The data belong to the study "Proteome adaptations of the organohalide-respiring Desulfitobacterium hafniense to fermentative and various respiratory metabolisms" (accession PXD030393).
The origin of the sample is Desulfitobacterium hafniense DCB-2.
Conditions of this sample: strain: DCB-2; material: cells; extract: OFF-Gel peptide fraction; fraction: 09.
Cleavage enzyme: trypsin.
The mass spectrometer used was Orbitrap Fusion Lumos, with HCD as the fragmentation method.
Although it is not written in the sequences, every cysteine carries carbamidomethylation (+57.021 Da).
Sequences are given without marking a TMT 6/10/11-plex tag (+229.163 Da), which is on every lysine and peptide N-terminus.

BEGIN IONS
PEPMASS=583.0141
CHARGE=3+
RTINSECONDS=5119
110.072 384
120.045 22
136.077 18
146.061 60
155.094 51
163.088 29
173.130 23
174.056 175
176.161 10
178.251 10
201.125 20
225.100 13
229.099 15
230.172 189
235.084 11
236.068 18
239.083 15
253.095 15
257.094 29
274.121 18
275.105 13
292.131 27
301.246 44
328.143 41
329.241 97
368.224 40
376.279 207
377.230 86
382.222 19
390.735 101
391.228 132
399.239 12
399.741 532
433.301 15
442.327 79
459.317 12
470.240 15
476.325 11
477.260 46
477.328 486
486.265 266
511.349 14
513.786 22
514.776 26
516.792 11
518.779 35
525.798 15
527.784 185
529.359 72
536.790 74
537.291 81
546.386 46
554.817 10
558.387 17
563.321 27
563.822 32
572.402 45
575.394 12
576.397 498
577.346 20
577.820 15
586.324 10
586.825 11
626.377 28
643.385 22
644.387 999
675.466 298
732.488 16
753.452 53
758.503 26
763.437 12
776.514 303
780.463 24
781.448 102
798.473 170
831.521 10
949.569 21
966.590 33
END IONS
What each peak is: 110.072: imm(H), 173.130: internal-LS-CO, 201.125: internal-LS, 225.100: internal-DH-CO, 230.172: tag ion, 253.095: internal-DH, 274.121: internal-W[+3.9949]T-H2O, 292.131: internal-W[+3.9949]T, 301.246: a1, 328.143: internal-HW[+3.9949], 329.241: b1, 376.279: y1, 382.222: b5-H2O^2, 391.228: b5^2, 442.327: b2, 459.317: y2-H2O, 477.260: b6-H2O^2, 477.328: y2, 486.265: b6^2, 511.349: b3-H2O, 527.784: b7-H2O^2, 529.359: b3, 536.790: b7^2, 537.291: b7^2 isotope, 558.387: y3-H2O, 576.397: y3, 586.324: b8^2, 586.825: b8^2 isotope, 626.377: b4-H2O, 644.387: b4, 675.466: y4, 753.452: a5, 758.503: y5-H2O, 763.437: b5-H2O, 776.514: y5, 781.448: b5, 949.569: y6-NH3, 966.590: y6
Potential peptides:
  VLSDHW[+3.9949]TVVTK (90%)
Precursor mass error: +7.0 ppm
Explained intensity: 73%
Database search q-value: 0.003
Source protein: Methionine aminopeptidase (map, B8G1Y8)
Protein positions: 213-223
Taxon: Desulfitobacterium hafniense
Measured neutral mass: 1746.020 Da